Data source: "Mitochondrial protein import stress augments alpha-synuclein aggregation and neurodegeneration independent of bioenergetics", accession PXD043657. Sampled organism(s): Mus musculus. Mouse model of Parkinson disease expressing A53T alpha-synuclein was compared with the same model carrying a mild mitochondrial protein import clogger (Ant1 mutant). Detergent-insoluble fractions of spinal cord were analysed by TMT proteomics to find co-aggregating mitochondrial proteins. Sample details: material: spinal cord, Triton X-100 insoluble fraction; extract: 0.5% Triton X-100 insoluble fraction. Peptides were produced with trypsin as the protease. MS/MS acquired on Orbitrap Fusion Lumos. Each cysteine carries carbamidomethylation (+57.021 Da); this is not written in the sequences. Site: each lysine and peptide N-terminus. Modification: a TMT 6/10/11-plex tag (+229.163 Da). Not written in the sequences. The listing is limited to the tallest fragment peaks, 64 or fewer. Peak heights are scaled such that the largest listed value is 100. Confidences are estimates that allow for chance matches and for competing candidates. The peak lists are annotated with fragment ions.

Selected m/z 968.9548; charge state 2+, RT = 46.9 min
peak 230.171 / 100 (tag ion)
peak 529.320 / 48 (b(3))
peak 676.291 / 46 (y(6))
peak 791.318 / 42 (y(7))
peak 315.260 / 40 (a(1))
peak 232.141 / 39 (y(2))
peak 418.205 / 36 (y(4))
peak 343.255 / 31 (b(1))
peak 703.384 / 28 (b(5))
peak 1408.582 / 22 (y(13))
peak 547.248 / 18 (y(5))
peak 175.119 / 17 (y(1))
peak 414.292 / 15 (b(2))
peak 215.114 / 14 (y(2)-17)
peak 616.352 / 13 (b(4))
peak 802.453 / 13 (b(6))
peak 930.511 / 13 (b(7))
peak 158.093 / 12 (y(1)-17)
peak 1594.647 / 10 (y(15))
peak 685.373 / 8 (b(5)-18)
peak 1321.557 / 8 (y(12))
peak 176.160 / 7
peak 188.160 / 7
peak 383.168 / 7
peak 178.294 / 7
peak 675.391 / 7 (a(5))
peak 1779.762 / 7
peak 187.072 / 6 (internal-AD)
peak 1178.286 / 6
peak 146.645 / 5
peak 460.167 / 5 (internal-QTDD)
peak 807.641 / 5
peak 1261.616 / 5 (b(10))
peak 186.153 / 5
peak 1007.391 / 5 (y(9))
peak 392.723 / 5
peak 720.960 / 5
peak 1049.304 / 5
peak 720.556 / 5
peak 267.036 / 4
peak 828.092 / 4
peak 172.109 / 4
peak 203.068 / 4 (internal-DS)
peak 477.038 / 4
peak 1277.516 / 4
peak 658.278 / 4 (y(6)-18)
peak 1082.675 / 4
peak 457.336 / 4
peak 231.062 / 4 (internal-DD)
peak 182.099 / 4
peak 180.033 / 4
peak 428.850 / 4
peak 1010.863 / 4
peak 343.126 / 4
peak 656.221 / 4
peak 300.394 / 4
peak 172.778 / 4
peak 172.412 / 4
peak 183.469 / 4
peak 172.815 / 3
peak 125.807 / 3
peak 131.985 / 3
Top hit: IADSSVQTDDEEGEGR (99%)
Modifications: only the fixed ones
Formula: C74[13C]4H126N21[15N]O35
Theoretical neutral mass: 1935.8860 Da
Explained intensity: 80%
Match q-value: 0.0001
Protein match: Protein bassoon (Bsn, O88737)
Position in protein: 2588-2603
Protein's organism: Mus musculus
Neutral mass: 1935.895 Da